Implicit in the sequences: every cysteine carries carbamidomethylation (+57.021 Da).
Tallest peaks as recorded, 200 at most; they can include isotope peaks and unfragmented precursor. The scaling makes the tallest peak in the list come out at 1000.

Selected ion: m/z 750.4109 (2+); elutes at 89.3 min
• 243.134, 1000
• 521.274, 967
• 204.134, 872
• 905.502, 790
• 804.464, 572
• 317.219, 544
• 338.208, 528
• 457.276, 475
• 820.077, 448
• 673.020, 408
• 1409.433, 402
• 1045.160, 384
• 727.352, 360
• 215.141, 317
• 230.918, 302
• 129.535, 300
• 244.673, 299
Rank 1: (-17.03)-QILEQTGLLGM(+15.99)IGK
Confidence: fairly high
Other contenders: none in contention
Modified residues: cyclisation to pyroglutamate on the N-terminus and oxidation on M11 | Molecular formula: C66H114N16O21S | Calculated monoisotopic mass: 1498.8065 Da | Observed mass: 1498.807 Da
Fragment assignments: y2 +GK at 204.134; y3 +I at 317.219; y5 +GM(+15.99) at 521.274; y8 +GLL at 804.464; y9 +T at 905.502; b3 +(-17.03)-QIL at 338.208; y5-64 at 457.276; internal LE-28 at 215.141; internal LE at 243.134

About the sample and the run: Peptides were produced with trypsin as the protease. Data were collected with HCD fragmentation on Q Exactive.